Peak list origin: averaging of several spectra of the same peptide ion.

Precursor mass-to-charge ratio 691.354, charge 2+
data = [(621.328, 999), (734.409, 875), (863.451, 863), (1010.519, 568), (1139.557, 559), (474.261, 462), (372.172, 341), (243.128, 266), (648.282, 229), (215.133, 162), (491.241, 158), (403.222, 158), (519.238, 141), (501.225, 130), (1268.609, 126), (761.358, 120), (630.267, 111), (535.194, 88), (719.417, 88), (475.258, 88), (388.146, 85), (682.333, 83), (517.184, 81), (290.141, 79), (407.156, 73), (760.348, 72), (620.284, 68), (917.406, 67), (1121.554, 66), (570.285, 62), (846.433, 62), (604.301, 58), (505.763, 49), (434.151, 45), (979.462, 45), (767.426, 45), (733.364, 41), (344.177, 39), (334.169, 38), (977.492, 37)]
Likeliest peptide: LEEFELFAIDR, 99%
Share of listed intensity explained: 92%
Peaks accounted for: 215.13 a2 | 243.13 b2 | 290.14 y2 | 344.18 a3 | 372.17 b3 | 403.22 y3 | 474.26 y4 | 475.26 y4 13C | 491.24 a4 | 501.23 b4-H2O | 505.76 y8^2+ | 519.24 b4 | 535.19 int(EEFE) | 570.29 y9^2+ | 604.30 y5-NH3 | 620.28 a5 | 621.33 y5 | 630.27 b5-H2O | 648.28 b5 | 682.33 prec-H2O^2+ | 733.36 a6 | 734.41 y6 | 761.36 b6 | 846.43 y7-NH3 | 863.45 y7 | 979.46 b8 | 1010.52 y8 | 1121.55 y9-H2O | 1139.56 y9 | 1268.61 y10

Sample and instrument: Sample from Zea mays. The data were collected using CID fragmentation.